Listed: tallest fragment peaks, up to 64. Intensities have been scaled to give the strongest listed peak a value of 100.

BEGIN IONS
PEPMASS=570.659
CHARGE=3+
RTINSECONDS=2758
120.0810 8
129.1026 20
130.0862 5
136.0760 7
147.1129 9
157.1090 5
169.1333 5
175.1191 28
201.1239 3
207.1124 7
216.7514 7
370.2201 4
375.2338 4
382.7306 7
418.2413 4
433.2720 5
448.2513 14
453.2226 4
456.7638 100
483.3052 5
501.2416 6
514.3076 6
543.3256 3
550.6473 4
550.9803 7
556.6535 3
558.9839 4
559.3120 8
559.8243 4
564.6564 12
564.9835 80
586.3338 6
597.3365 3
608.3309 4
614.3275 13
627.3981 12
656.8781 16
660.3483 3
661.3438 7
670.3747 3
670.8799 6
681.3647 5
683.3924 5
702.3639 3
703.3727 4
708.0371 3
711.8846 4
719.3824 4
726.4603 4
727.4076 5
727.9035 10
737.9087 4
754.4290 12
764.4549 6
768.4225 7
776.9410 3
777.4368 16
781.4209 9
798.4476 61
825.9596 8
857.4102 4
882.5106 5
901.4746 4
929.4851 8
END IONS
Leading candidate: RVNILSDMHLRSIR (almost certain)
Calculated monoisotopic mass: 1708.9519 Da
Bond coverage: 9 of 13
Measured neutral mass: 1708.955 Da
Order not fixed by the main ion series: L5-D7, H9-R11
Ion assignments: 175.1191 -> y1; 375.2338 -> y3; 456.7638 -> y7²⁺; 614.3275 -> y10²⁺; 670.8799 -> y11²⁺; 727.9035 -> y12²⁺; 777.4368 -> y13²⁺; 370.2201 -> b3; 483.3052 -> b4; 798.4476 -> b7; 929.4851 -> b8; 711.8846 -> b12²⁺; 768.4225 -> b13²⁺; 157.1090 -> y1-H2O; 514.3076 -> y4-NH3; 627.3981 -> y5-NH3; 764.4549 -> y6-NH3; 382.7306 -> y6-NH3²⁺; 448.2513 -> y7-NH3²⁺; 719.3824 -> y12-NH3²⁺; 120.0810 -> b2-NH3²⁺; 781.4209 -> b7-NH3; 703.3727 -> b12-NH3²⁺; 564.6564 -> p-H2O³⁺; 564.9835 -> p-NH3³⁺; 201.1239 -> LS internal

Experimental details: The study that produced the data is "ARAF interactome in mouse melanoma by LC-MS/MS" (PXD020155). Material from Mus musculus was analysed. Recorded for this sample: strain: NRAS-mutated mouse melanoma cells; material: cultured melanoma cells; medium: HAM F-12 with 10% fetal bovine serum; extract: anti-ARAF immunoprecipitation, on-bead tryptic digest. enzyme=trypsin. Acquisition details: instrument Q Exactive HF-X, fragmentation HCD.